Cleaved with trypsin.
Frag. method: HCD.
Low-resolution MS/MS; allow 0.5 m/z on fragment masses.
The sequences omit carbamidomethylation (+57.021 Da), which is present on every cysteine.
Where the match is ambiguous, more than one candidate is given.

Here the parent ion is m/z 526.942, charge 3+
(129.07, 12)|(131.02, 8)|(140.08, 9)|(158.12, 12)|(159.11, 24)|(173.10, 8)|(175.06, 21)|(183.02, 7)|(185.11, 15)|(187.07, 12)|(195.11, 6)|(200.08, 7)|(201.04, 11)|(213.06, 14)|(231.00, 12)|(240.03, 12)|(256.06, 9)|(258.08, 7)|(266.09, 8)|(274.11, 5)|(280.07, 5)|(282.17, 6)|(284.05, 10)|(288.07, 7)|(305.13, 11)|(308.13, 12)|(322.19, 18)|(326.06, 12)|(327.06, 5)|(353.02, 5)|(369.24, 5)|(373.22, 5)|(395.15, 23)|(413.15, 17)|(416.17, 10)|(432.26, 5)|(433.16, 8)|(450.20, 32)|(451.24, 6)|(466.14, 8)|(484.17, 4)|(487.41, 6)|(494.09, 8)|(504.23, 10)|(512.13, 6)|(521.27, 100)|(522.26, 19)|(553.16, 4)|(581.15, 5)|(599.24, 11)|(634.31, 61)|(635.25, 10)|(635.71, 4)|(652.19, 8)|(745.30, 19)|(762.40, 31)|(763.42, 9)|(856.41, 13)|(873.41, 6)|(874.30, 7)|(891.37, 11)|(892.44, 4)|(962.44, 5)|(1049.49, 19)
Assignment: ETISVSAEQLAQFR
ID confidence: near certain, 99%
Also possible: none
PTMs: none | Theoretical neutral mass: 1577.8049 Da | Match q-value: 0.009 | Precursor neutral mass: 1577.804 Da | Order not shown by the fragments: E1-T2, I3-V5
Ions assigned:
(129.07, 12) = none|(131.02, 8) = none|(140.08, 9) = none|(158.12, 12) = y1-NH3|(159.11, 24) = none|(173.10, 8) = none|(175.06, 21) = y1|(183.02, 7) = none|(185.11, 15) = none|(187.07, 12) = none|(195.11, 6) = none|(200.08, 7) = none|(201.04, 11) = none|(213.06, 14) = b2-H2O|(231.00, 12) = b2|(240.03, 12) = none|(256.06, 9) = none|(258.08, 7) = none|(266.09, 8) = none|(274.11, 5) = none|(280.07, 5) = none|(282.17, 6) = none|(284.05, 10) = none|(288.07, 7) = none|(305.13, 11) = y2-NH3|(308.13, 12) = none|(322.19, 18) = y2|(326.06, 12) = b3-H2O|(327.06, 5) = none|(353.02, 5) = none|(369.24, 5) = none|(373.22, 5) = none|(395.15, 23) = none|(413.15, 17) = b4-H2O|(416.17, 10) = none|(432.26, 5) = y3-H2O|(433.16, 8) = y3-NH3|(450.20, 32) = y3|(451.24, 6) = y3 M+1|(466.14, 8) = none|(484.17, 4) = none|(487.41, 6) = none|(494.09, 8) = none|(504.23, 10) = y4-NH3|(512.13, 6) = b5-H2O|(521.27, 100) = y4|(522.26, 19) = y4 M+1|(553.16, 4) = none|(581.15, 5) = none|(599.24, 11) = b6-H2O|(634.31, 61) = y5|(635.25, 10) = y5 M+1|(635.71, 4) = none|(652.19, 8) = none|(745.30, 19) = y6-NH3|(762.40, 31) = y6|(763.42, 9) = y6 M+1|(856.41, 13) = none|(873.41, 6) = y7-H2O|(874.30, 7) = none|(891.37, 11) = y7|(892.44, 4) = y7 M+1|(962.44, 5) = y8|(1049.49, 19) = y9